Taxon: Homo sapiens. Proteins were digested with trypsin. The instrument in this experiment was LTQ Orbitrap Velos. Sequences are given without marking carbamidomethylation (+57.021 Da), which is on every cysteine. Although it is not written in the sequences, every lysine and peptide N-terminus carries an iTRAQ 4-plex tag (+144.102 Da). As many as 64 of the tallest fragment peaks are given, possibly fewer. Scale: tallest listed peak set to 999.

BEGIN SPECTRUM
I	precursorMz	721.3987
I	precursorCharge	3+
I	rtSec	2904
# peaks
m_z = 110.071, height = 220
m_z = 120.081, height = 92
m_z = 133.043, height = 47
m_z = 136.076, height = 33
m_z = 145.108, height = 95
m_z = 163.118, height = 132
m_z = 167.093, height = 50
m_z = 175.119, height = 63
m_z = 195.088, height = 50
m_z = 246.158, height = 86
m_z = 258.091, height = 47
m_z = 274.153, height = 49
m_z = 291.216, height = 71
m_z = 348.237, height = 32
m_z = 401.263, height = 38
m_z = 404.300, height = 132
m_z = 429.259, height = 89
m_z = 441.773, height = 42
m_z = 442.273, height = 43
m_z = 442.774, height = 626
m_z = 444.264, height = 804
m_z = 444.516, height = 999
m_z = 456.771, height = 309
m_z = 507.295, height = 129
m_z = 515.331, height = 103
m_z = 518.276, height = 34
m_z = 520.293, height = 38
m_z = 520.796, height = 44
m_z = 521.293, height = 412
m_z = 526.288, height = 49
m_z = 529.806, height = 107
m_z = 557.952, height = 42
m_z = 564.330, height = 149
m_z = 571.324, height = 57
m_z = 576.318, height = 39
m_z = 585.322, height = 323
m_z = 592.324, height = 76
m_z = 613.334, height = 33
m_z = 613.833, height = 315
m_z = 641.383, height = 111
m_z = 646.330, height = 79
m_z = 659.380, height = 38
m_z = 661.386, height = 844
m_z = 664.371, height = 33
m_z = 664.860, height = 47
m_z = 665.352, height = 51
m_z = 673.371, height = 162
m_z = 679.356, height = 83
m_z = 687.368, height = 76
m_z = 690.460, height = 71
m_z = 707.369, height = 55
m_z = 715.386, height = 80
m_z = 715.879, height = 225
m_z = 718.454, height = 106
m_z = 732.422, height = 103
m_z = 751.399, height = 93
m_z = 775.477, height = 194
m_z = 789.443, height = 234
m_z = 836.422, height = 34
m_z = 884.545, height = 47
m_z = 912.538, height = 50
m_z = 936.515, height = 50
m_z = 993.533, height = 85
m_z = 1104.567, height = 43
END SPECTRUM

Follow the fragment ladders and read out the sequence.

The precursor ion at m/z 721.3987 carries charge 3+, so its neutral mass is 2161.174 Da.

y series from the C-terminal end, starting value H2O + H+ (19.018):
y1 291.216: +272.198 = K(+144.10)
y2 404.300: +113.084 = L/I
y3 564.330: +160.030 = C(+57.02)
y4 661.386: +97.056 = P
y5 732.422: +71.036 = A
y6 789.443: +57.021 = G
y7 936.515: +147.072 = F
y8 993.533: +57.018 = G
Final y -> MH+: 1168.65 = residues not identified by this step

b ladder, starting at 1.007 for a proton, read from the N-terminus:
b ion 718.454: +717.447 = residues not identified by this step
b ion 775.477: +57.023 = G
b ion 912.538: +137.061 = H

Across the two ladders, b 912.538 to the complement of y 993.533: 257.12 = a gap that could be A + W, or E + Q

These steps get as far as [gap 717.447]GH[gap 257.12]GFGAPCLK, leaving the gaps open. Each L may be isoleucine.

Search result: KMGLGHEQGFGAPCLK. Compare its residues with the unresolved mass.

- [iTRAQ4plex]-K[iTRAQ4plex]MGL: calculated 717.445, observed 717.447
- EQ: calculated 257.101, observed 257.12
Whole peptide: calculated 2161.150 Da, measured 2161.174.

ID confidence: fairly confident, 90%
Labelled peaks: {"291.216": "y1", "404.300": "y2", "564.330": "y3", "661.386": "y4", "732.422": "y5", "789.443": "y6", "936.515": "y7", "993.533": "y8", "718.454": "b4", "775.477": "b5", "912.538": "b6", "456.771": "b6^2+", "521.293": "b7^2+", "585.322": "b8^2+", "613.833": "b9^2+", "687.368": "b10^2+", "715.879": "b11^2+", "751.399": "b12^2+", "274.153": "y3-17^2+", "1104.567": "y9-17", "576.318": "b8-18^2+", "707.369": "b11-17^2+", "690.460": "a4", "884.545": "a6", "715.386": "parent-18^3+", "167.093": "int(GH-28)", "195.088": "int(GH)", "258.091": "int(PC)", "110.071": "immonium H", "120.081": "immonium F", "133.043": "immonium C(cam)", "145.108": "whole tag"}